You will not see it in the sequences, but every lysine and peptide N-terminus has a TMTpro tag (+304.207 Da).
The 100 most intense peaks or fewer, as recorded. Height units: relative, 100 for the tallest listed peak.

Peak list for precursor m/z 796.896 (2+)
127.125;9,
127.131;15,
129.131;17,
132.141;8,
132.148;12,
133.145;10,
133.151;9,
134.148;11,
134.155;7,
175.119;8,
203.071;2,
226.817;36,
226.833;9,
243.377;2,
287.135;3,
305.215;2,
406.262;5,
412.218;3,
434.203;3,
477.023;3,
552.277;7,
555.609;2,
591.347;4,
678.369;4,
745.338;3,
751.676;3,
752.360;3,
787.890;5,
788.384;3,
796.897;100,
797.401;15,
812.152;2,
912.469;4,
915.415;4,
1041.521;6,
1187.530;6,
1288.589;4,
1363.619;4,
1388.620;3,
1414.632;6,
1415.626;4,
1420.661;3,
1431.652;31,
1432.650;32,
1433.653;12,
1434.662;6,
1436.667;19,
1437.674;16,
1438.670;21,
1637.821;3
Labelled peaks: {"175.119": "y1 +R", "552.277": "y4 +TFE", "752.360": "y6 +AE", "915.415": "y7 +Y", "1187.530": "y10 +GQS", "406.262": "b1 +T", "591.347": "b3 +GQ", "678.369": "b4 +S", "912.469": "b6 +YA", "1041.521": "b7 +E", "287.135": "y2-NH3", "434.203": "y3-NH3", "787.890": "p-H2O(2+)", "796.897": "p(2+)", "305.215": "intact tag", "127.125": "tag reporter", "127.131": "tag reporter", "129.131": "tag reporter", "132.141": "tag reporter", "132.148": "tag reporter", "133.145": "tag reporter", "133.151": "tag reporter", "134.148": "tag reporter", "134.155": "tag reporter", "797.401": "p(2+) isotope"}
ID: TGQSYAETFER (prob. 0.99)
PTMs: only the fixed ones | Bonds covered: 7 of 10 | From protein: VWFA domain-containing protein (Bd3132, Q6MIM2) | Taxon: Bdellovibrio bacteriovorus | Precursor neutral mass: 1591.777 Da | Order taken from the database: G2-Q3, T8-E10

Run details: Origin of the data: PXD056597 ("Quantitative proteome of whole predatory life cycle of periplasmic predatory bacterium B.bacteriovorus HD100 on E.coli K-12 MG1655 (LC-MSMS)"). Species: Bdellovibrio bacteriovorus HD100. The sample: strain: HD100 and K-12 MG1655; material: cell pellet; genotype: wild type; medium: Ca/HEPES buffer. Protein digestion was performed with trypsin. Acquisition instrument: Orbitrap Fusion Lumos.